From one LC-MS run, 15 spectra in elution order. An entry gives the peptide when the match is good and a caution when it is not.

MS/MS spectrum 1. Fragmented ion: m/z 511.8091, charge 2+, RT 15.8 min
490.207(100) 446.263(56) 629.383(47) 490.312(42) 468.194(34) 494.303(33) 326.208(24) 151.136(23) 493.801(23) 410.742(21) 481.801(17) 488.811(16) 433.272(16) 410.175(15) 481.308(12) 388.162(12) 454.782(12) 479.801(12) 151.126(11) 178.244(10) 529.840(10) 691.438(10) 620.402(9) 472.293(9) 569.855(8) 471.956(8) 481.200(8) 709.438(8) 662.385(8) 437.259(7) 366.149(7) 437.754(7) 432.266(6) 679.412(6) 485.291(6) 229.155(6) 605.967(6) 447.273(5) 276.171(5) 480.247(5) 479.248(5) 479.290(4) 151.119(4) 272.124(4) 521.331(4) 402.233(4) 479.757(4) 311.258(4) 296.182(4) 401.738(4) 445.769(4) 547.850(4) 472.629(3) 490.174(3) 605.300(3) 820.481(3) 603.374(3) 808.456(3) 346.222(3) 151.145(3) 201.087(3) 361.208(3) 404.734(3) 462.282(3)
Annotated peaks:
346.22  b6++
401.74  b7-H2O++
402.23  b7-NH3++
410.74  b7++
437.26  b8-H2O++
437.75  b8-NH3++
446.26  b8++
521.33  b4
603.37  b5-NH3
620.40  b5
691.44  b6
820.48  b7
Possible sequences:
1. KRVHVAEAL 95%
Calculated mass: 1021.6033 Da; Organism: Homo sapiens

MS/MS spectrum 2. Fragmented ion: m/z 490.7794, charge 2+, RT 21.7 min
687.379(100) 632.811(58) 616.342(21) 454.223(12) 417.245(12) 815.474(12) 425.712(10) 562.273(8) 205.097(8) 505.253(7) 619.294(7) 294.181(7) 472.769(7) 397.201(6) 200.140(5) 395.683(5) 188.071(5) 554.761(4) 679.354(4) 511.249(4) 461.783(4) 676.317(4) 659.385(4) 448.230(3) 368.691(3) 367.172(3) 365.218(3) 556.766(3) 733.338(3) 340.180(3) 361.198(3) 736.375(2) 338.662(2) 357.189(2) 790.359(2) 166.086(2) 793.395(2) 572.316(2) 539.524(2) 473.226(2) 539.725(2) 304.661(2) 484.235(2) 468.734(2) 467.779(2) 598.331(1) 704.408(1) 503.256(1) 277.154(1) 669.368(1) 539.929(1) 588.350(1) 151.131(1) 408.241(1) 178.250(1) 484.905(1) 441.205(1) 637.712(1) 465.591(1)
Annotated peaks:
166.09  y1
277.15  y2-NH3
294.18  y2
365.22  y3
408.24  b8++
503.26  b5
588.35  a6
598.33  b6-H2O
616.34  b6
659.39  a7
669.37  b7-H2O
687.38  b7
815.47  b8
Possible sequences:
1. SRASTLAKF 99%
Calculated mass: 979.5451 Da; Organism: Homo sapiens

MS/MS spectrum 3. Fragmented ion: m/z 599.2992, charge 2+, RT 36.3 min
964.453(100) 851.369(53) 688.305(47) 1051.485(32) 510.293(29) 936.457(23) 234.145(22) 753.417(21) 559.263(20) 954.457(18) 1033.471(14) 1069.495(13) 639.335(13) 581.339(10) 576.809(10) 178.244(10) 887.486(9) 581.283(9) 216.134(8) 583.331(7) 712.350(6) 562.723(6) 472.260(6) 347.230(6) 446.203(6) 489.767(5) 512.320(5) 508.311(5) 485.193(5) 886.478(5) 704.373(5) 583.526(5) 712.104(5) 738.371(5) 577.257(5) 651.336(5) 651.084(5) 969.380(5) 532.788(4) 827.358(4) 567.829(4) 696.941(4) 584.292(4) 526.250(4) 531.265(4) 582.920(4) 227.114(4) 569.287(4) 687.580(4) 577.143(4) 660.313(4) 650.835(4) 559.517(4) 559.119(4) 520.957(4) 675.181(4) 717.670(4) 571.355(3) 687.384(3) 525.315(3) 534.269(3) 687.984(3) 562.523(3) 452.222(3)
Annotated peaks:
216.13  y2-H2O
227.11  b2-NH3
234.15  y2
347.23  y3
510.29  y4
526.25  b8++
531.27  a4
559.26  b4
639.34  y5
660.31  a5
688.31  b5
851.37  b6
936.46  a7
954.46  y7
964.45  b7
1033.47  b8-H2O
1051.49  b8
Possible sequences:
1. SRWEEYISK 99%
Calculated mass: 1196.5826 Da; Organism: Homo sapiens

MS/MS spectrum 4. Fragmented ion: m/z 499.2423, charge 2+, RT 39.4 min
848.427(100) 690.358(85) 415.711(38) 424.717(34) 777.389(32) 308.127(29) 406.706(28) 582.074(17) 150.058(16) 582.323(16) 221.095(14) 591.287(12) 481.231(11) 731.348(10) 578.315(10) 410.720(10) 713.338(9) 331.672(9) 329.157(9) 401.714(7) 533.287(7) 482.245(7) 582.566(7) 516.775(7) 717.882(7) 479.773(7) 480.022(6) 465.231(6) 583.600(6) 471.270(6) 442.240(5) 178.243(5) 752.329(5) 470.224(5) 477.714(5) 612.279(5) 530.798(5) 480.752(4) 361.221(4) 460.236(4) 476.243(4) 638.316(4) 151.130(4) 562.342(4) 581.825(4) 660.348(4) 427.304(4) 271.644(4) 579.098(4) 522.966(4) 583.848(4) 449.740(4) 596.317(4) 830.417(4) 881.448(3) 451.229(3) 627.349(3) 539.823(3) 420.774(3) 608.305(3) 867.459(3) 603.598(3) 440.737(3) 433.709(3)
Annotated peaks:
150.06  y1
221.10  y2
308.13  y3
415.71  b8-H2O++
424.72  b8++
591.29  b5
690.36  b6
752.33  y7-H2O
777.39  b7
830.42  b8-H2O
848.43  b8
Possible sequences:
1. ARDFTVSAM 99%
Calculated mass: 996.4699 Da; Organism: Homo sapiens

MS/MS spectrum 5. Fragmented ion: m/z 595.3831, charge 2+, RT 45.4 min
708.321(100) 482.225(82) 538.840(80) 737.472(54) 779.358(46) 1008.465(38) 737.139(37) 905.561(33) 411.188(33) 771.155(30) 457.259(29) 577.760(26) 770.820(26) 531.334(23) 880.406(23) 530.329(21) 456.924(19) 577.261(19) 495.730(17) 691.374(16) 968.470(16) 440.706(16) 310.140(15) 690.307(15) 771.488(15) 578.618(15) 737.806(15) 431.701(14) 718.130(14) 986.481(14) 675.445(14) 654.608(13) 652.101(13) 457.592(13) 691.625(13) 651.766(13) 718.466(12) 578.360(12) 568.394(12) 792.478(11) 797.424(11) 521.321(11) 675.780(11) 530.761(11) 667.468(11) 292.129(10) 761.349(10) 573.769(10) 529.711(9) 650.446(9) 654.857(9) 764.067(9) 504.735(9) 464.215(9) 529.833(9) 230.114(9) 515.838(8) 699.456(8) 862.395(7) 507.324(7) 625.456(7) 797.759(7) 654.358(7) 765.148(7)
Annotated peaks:
521.32  b8-NH3++
529.83  b8++
531.33  y8++
650.45  b5-NH3
667.47  b5
792.48  y6
905.56  y7
Possible sequences:
1. KRIIRPFFL 90%
Calculated mass: 1188.7495 Da; Organism: Homo sapiens
Likely also present: QESSYIATQY/2 at m/z 595.27, with y2 310.14, y3 411.19, y4 482.23, b6 708.32, b7 779.36, b8 880.41, b9 1008.47

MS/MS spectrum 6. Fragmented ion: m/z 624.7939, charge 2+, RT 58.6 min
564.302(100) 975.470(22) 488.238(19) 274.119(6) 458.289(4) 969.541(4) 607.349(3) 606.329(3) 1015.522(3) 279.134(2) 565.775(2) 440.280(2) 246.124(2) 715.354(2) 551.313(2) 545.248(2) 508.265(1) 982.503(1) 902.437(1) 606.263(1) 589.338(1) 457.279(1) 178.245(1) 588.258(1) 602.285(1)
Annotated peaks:
246.12  a2
274.12  b2
488.24  y8++
545.25  y4
715.35  y6
975.47  y8
Possible sequences:
1. SWPYGLHQNF 90%
Calculated mass: 1247.5724 Da; Organism: Homo sapiens

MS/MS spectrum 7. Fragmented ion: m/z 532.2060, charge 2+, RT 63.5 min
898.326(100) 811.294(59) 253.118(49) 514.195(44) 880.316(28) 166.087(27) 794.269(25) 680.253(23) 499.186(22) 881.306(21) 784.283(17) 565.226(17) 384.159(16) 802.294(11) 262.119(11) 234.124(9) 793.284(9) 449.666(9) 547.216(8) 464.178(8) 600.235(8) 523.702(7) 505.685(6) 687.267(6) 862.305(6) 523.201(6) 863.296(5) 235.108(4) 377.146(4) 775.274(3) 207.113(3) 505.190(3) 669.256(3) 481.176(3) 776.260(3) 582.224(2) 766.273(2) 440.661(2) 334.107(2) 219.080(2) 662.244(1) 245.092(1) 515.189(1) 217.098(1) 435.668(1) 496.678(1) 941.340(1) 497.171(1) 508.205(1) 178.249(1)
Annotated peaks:
166.09  y1
219.08  int. MS
234.12  a2
235.11  y2-H2O
245.09  b2-NH3
253.12  y2
262.12  b2
334.11  int. DMS
377.15  b3
384.16  y3
464.18  b4
481.18  y4-H2O
499.19  y4
523.20  prec-H2O++
547.22  b5-H2O
565.23  b5
582.22  y5-H2O
600.24  y5
662.24  b6-H2O
669.26  y6-H2O
680.25  b6
687.27  y6
784.28  y7-H2O
793.28  b7-H2O
794.27  b7-NH3
802.29  y7
811.29  b7
880.32  b8-H2O
881.31  b8-NH3
898.33  b8
Possible sequences:
1. NFDSTDMSF 99%
Calculated mass: 1062.3964 Da; Organism: Homo sapiens

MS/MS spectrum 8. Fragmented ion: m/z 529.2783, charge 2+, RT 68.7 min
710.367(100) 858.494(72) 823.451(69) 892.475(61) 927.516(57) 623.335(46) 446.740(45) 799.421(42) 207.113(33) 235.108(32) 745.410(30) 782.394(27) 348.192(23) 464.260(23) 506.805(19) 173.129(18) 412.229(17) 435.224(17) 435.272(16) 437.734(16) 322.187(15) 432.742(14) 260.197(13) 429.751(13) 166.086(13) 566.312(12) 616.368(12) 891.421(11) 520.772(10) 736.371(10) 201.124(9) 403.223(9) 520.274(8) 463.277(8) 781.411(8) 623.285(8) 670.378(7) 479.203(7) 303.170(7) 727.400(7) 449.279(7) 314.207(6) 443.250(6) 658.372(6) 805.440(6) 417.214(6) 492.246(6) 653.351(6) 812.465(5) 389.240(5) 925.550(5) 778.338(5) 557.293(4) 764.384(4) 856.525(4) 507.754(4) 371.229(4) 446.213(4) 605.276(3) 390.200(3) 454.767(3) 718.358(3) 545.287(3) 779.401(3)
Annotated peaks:
166.09  y1
173.13  int. LS-CO
201.12  int. LS
207.11  a2
235.11  b2
322.19  y2
348.19  b3
403.22  y7-H2O++
412.23  y7++
417.21  b4-H2O
435.22  b4
435.27  y3
437.73  b8-H2O++
446.74  b8++
492.25  b5
520.27  prec-H2O++
520.77  prec-H2O++ 13C
566.31  y4
605.28  b6-H2O
623.29  b6
623.34  y5
710.37  y6
718.36  b7-H2O
736.37  b7
805.44  y7-H2O
823.45  y7
892.48  b8
Possible sequences:
1. AYLSGMLRF 99%
Calculated mass: 1056.5426 Da; Organism: Homo sapiens

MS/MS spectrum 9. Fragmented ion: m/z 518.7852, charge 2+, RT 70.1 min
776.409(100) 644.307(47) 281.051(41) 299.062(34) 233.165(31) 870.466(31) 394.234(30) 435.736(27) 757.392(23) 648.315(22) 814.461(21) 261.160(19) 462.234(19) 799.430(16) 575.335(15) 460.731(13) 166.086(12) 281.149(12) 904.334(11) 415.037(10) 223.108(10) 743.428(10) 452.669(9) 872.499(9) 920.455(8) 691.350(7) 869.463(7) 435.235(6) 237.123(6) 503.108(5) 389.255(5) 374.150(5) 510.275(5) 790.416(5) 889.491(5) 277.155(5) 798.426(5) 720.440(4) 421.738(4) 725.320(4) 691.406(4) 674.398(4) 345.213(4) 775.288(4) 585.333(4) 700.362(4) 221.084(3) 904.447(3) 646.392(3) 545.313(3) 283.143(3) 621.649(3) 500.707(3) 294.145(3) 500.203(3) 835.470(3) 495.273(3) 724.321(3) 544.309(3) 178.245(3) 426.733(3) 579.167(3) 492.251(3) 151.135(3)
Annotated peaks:
166.09  y1
223.11  y2
233.17  a2
261.16  b2
294.15  y3
389.26  b3
462.23  y5
510.28  prec-NH3++
575.34  b4
648.32  y6
743.43  b6
776.41  y7
814.46  b7
889.49  y8
Possible sequences:
1. FLKWPAAGF 99%
Calculated mass: 1035.5542 Da; Organism: Homo sapiens

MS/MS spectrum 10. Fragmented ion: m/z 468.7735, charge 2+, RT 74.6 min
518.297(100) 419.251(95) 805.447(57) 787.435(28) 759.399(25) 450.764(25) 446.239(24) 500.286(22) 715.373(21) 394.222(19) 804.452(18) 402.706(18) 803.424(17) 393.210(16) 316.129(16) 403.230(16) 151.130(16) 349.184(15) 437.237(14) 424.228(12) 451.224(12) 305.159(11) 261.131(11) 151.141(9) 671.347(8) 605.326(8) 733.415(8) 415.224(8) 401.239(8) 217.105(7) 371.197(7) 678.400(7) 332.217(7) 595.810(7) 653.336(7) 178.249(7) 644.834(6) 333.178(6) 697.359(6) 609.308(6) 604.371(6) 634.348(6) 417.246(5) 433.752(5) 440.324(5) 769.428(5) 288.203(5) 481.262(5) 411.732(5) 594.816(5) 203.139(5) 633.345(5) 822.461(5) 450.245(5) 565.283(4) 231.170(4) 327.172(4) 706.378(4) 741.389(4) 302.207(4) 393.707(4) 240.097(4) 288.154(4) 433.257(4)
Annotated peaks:
231.17  y2
288.15  int. VST
332.22  y3
401.24  y4-H2O
419.25  y4
500.29  b5-H2O
518.30  b5
605.33  b6
706.38  b7
787.44  b8-H2O
805.45  b8
Possible sequences:
1. FLASVSTVL 99%
Calculated mass: 935.5328 Da; Organism: Homo sapiens

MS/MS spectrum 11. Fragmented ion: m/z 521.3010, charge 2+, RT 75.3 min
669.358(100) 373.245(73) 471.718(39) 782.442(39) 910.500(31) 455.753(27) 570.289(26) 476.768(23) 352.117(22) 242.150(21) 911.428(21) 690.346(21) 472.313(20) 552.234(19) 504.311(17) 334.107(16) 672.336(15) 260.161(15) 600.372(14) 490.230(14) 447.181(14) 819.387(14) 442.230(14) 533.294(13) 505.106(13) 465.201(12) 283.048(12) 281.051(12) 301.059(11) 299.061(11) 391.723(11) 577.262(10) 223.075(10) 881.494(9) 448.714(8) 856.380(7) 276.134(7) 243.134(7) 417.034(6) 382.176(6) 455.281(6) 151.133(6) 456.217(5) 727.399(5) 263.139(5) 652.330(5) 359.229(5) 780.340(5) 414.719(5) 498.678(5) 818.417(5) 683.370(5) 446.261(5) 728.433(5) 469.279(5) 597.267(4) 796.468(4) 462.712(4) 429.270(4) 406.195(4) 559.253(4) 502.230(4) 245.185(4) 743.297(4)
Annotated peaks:
242.15  y2-H2O
243.13  y2-NH3
260.16  y2
373.25  y3
442.23  b4
469.28  int. LQQV
472.31  y4
570.29  b5
600.37  y5
652.33  b6-NH3
669.36  b6
728.43  y6
782.44  b7
910.50  b8
Possible sequences:
1. AELQQVLQL 99%
Calculated mass: 1040.5866 Da; Organism: Homo sapiens
Likely also present: SFFQSSNLI/2 at m/z 521.76, with y2 245.19, y3 359.23, b3 382.18, y4 446.26, y5 533.29, b5 597.27, b8 911.43

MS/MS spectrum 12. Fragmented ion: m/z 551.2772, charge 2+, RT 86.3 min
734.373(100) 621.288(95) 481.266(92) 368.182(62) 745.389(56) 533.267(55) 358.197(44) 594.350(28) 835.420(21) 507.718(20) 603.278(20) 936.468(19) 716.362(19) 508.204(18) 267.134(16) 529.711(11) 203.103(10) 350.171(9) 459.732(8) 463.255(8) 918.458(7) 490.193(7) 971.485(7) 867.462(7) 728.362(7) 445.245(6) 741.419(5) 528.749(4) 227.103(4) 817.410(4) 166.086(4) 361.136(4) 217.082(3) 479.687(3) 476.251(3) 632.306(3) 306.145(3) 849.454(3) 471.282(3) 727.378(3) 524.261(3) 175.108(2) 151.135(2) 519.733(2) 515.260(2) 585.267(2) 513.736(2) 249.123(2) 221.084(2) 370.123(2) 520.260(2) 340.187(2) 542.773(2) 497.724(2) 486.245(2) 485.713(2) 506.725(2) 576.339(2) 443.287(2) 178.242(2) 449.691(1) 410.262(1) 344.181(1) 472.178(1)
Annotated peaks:
166.09  y1
175.11  int. TT-CO
203.10  int. TT
217.08  b2
249.12  y2-H2O
267.13  y2
350.17  y3-H2O
361.14  b4
368.18  y3
463.26  y4-H2O
481.27  y4
490.19  b5-H2O
508.20  b5
576.34  y5-H2O
594.35  y5
603.28  b6-H2O
621.29  b6
716.36  b7-H2O
734.37  b7
741.42  y6
817.41  b8-H2O
835.42  b8
867.46  y8-H2O
918.46  b9-H2O
936.47  b9
Possible sequences:
1. SEGSFLLTTF 99%
Calculated mass: 1100.5390 Da; Organism: Homo sapiens

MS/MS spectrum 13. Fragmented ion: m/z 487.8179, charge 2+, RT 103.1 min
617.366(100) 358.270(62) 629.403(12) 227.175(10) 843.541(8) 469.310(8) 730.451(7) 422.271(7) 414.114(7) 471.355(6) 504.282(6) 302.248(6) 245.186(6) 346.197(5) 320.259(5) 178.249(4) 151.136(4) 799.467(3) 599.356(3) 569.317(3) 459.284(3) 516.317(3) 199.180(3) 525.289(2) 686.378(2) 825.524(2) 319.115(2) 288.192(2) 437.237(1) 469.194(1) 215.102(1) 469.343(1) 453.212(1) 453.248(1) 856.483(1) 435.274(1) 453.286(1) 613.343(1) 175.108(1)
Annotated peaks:
227.18  y2-H2O
245.19  y2
358.27  y3
471.36  y4
504.28  b5
599.36  b6-H2O
617.37  b6
730.45  b7
825.52  b8-H2O
843.54  b8
Possible sequences:
1. FASVVLILL 80%
2. FLTAAIILL 10%
Different peptides fit this precursor.
Likely also present: FLIAALDVL/2 at m/z 487.80, with y3 346.20, y4 459.28, b5 516.32, b6 629.40

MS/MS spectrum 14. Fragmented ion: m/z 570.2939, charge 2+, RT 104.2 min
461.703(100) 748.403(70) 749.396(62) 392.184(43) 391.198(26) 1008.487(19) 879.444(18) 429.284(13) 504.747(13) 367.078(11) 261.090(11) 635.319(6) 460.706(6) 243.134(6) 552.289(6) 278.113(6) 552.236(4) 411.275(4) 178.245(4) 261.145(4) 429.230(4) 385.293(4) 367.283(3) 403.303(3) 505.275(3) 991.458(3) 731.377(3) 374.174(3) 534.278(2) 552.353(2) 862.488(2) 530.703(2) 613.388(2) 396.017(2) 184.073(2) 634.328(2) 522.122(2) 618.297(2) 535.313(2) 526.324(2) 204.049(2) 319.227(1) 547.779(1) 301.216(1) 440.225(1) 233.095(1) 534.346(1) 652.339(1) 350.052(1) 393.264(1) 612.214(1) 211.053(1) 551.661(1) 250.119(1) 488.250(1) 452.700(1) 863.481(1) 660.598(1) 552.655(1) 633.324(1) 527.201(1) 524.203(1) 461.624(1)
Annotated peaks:
243.13  y2-H2O
250.12  a2
261.09  b2-NH3
261.15  y2
278.11  b2
374.17  b3-NH3
391.20  b3
392.18  y3
488.25  b4
505.28  y4
618.30  b5-NH3
634.33  y5-H2O
635.32  b5
652.34  y5
731.38  b6-NH3
748.40  b6
749.40  y6
879.44  b7
991.46  b8-NH3
1008.49  b8
Possible sequences:
1. NYLPFIMEL 99%
Calculated mass: 1138.5733 Da; Organism: Homo sapiens

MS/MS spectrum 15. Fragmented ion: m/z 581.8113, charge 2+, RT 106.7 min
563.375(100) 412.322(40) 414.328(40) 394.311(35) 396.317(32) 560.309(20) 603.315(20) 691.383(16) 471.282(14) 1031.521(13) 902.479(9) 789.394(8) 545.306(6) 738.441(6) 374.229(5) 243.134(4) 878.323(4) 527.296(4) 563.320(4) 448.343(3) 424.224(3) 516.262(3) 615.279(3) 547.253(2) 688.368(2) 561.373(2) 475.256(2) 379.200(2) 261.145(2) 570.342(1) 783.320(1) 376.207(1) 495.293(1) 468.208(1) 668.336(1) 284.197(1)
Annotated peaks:
243.13  y2-H2O
261.15  y2
374.23  y3
475.26  b4
560.31  y4
603.32  b5
688.37  y5
789.39  b6
902.48  b7
1031.52  b8
Possible sequences:
1. VFDLQWLEL 99%
Calculated mass: 1161.6070 Da; Organism: Homo sapiens

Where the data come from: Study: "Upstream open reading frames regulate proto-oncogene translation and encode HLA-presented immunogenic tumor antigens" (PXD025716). This one is from Homo sapiens. Recorded for this sample: material: CD34-enriched hematopoietic progenitor cells from mobilized blood; clinical group: benign (no hematological malignancy); extract: HLA class I peptides (W6/32 immunoaffinity); method: nano-LC-MS/MS, Orbitrap Fusion Lumos, CID, positive. Was there a digestion step? No, the peptides were measured without protease treatment. Ions fragmented via CID.